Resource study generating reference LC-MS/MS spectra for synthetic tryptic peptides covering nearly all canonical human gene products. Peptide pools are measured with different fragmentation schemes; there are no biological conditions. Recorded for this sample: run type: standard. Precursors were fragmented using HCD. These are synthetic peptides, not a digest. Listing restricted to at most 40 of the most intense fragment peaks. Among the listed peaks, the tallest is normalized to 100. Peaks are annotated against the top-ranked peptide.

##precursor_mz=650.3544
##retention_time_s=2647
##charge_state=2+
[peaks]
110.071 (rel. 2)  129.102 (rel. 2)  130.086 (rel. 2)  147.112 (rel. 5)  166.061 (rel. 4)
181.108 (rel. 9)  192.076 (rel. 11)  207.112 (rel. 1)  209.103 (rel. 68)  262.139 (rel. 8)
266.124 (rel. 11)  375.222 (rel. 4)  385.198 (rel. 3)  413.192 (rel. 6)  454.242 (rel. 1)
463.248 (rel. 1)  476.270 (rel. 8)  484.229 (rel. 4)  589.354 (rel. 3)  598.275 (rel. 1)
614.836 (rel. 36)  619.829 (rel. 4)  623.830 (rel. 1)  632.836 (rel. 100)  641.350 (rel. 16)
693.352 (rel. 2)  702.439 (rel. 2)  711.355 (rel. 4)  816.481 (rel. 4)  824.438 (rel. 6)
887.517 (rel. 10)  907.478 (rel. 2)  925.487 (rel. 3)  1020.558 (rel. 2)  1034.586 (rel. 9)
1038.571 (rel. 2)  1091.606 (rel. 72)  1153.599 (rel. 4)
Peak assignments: 147.112: y1; 262.139: y2; 375.222: y3; 476.270: y4; 589.354: y5; 702.439: y6; 816.481: y7; 887.517: y8; 1034.586: y9; 1091.606: y10; 614.836: y11²⁺; 209.103: b2; 266.124: b3; 413.192: b4; 484.229: b5; 598.275: b6; 711.355: b7; 824.438: b8; 925.487: b9; 463.248: b9²⁺; 1038.571: b10; 1153.599: b11; 129.102: y1-H2O; 130.086: y1-NH3; 907.478: b9-H2O; 454.242: b9-H2O²⁺; 1020.558: b10-H2O; 181.108: a2; 385.198: a4; 641.350: precursor-H2O²⁺; 110.071: imm H
Best candidate: AHGFANLLTLDK, secure, 99%
Bonds covered: 11 of 11
Precursor neutral mass: 1298.694 Da
Order not fixed by the main ion series: none